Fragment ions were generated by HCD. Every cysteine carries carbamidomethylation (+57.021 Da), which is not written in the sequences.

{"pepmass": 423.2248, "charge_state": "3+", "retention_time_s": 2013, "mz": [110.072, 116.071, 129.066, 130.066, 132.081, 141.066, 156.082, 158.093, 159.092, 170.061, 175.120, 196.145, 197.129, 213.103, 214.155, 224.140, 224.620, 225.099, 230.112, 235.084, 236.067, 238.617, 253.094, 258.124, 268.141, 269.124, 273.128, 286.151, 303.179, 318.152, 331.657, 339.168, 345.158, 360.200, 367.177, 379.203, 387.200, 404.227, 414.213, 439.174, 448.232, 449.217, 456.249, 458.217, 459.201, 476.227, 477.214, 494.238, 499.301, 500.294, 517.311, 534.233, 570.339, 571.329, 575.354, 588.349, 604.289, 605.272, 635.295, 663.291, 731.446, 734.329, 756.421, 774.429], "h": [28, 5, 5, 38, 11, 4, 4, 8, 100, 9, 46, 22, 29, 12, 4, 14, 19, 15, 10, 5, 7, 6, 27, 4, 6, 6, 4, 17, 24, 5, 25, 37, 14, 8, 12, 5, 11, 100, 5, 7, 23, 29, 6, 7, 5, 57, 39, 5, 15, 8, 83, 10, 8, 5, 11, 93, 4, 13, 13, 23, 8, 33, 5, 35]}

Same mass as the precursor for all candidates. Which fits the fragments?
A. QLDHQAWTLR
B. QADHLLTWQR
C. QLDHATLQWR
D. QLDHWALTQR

The answer is D, QLDHWALTQR. The number of matched b and y ions is 4 for A, 2 for B, 4 for C and 8 for D.

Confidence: 0.99
Peaks accounted for: 175.120 y1 | 303.179 y2 | 404.227 y3 | 517.311 y4 | 588.349 y5 | 774.429 y6 | 456.249 y7 2+ | 494.238 b4 | 158.093 y1-NH3 | 286.151 y2-NH3 | 387.200 y3-NH3 | 499.301 y4-H2O | 570.339 y5-H2O | 756.421 y6-H2O | 379.203 y6-NH3 2+ | 224.140 b2-H2O | 339.168 b3-H2O | 476.227 b4-H2O | 477.214 b4-NH3 | 238.617 b4-H2O 2+ | 663.291 b5-NH3 | 331.657 b5-H2O 2+ | 734.329 b6-NH3 | 367.177 b6-H2O 2+ | 214.155 a2 | 225.099 int(DH-CO) | 230.112 int(TQ) | 253.094 int(DH) | 258.124 int(WA) | 439.174 int(DHW) | 110.072 imm(H) | 159.092 imm(W)